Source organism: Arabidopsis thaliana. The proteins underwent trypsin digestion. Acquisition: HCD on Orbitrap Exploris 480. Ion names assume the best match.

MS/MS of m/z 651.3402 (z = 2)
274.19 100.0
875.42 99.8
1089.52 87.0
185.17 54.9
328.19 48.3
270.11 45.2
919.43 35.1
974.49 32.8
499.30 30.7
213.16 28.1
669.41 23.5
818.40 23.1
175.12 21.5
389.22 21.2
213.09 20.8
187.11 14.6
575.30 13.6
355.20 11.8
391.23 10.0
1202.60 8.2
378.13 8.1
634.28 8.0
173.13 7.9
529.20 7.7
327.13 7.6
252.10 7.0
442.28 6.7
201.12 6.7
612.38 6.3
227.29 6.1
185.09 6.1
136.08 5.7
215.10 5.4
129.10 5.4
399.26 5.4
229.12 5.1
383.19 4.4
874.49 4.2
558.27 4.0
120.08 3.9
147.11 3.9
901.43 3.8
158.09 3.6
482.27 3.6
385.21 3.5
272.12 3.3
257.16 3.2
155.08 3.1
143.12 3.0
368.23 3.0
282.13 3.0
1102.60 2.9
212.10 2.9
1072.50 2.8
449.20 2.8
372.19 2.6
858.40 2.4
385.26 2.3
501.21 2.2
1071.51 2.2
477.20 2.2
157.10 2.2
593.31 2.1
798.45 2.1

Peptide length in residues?
Residue count: 13.

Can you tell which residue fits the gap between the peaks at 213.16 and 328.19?
The spacing comes out at 115.03. That corresponds to aspartate (D), residue mass 115.03.

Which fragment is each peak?
y9 at 875.42, y11 at 1089.52, a2 at 185.17, b3 at 328.19, y10 at 974.49, y5 at 499.30, b2 at 213.16, y7 at 669.41, y8 at 818.40, y1 at 175.12, internal DV-CO at 187.11, y12 at 1202.60, y4 at 442.28, internal LD-CO at 201.12, y6 at 612.38, internal DV at 215.10, internal VG-CO at 129.10, internal LD at 229.12, y1-NH3 at 158.09, y5-NH3 at 482.27, internal LDVG at 385.21, internal DVG at 272.12, internal GP at 155.08, y3-NH3 at 368.23, internal GGP at 212.10, y11-NH3 at 1072.50, y9-NH3 at 858.40, y3 at 385.26, y11-H2O at 1071.51, internal VG at 157.10

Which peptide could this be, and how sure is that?
VLDVGC[+45.9877]GIGGPLR
Reliability: 0.99
Other possibilities: -

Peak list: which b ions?
b2 and b3.

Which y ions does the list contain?
y1, y3, y4, y5, y6, y7, y8, y9, y10, y11 and y12.